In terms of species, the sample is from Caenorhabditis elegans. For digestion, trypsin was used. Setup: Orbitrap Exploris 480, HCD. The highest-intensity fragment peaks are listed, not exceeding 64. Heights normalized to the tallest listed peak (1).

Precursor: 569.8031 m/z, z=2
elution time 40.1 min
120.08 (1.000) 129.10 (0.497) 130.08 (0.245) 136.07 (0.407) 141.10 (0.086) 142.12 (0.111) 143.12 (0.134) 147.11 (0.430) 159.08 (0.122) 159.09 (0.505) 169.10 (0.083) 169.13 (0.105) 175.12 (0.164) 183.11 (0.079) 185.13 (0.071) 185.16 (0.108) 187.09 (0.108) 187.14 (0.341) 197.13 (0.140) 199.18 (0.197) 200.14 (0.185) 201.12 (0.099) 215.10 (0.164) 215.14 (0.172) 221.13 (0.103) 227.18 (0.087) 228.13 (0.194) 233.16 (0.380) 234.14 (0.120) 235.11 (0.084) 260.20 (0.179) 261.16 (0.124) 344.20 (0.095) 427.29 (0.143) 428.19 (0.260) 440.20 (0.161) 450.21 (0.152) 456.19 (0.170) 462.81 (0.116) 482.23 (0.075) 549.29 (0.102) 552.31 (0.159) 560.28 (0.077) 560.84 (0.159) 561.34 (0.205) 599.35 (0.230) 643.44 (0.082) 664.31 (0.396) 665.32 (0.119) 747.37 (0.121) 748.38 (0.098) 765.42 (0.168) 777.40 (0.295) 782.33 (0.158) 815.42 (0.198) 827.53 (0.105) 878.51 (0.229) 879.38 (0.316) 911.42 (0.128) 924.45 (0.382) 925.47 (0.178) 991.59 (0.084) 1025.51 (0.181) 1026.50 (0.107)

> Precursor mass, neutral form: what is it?
1137.592 Da, calculated as (m/z − 1.00728) × 2.

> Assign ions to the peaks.
120.08,immonium F
129.10,y1-H2O
130.08,y1-NH3
147.11,y1
187.14,a2
197.13,b2-H2O
215.14,b2
234.14,y2
344.20,b3-H2O
450.21,y4
549.29,y5
664.31,y6
777.40,y7
924.45,y8
1025.51,y9

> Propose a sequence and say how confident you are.
LTFIDVSESK
Confidence: very strong, 99%

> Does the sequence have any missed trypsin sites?
Count: 0.

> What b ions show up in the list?
b2.

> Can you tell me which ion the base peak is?
Peak m/z 120.08 -> immonium F: the immonium ion of phenylalanine.